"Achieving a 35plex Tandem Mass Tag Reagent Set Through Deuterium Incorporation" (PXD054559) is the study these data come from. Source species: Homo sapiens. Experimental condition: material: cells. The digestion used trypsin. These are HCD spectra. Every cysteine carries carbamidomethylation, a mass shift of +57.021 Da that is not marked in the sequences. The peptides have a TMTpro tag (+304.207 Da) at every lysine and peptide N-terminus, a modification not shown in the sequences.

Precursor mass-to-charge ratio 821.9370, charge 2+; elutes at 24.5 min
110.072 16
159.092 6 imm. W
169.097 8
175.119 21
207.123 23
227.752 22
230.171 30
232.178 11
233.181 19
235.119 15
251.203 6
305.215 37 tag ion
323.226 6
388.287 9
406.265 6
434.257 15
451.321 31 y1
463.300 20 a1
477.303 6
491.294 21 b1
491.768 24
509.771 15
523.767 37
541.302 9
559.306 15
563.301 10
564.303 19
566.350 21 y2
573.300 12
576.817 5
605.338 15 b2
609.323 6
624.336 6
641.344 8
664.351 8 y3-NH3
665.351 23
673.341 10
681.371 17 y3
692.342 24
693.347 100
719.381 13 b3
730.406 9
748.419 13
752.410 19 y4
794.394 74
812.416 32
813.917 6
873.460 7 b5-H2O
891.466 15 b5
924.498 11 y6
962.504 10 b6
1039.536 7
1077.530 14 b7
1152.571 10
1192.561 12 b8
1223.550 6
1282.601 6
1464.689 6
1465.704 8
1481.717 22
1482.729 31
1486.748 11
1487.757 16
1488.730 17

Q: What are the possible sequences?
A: WNNTAADDK
Conf.: 99%

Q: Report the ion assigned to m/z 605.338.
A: m/z 605.338: b2, the first 2 residues (WN), charge 1+.

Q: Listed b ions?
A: b1, b2, b3, b5, b6, b7 and b8.

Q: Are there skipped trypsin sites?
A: There are none.

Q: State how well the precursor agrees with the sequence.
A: The m/z calculates to 821.9377, so the error is -0.8 ppm.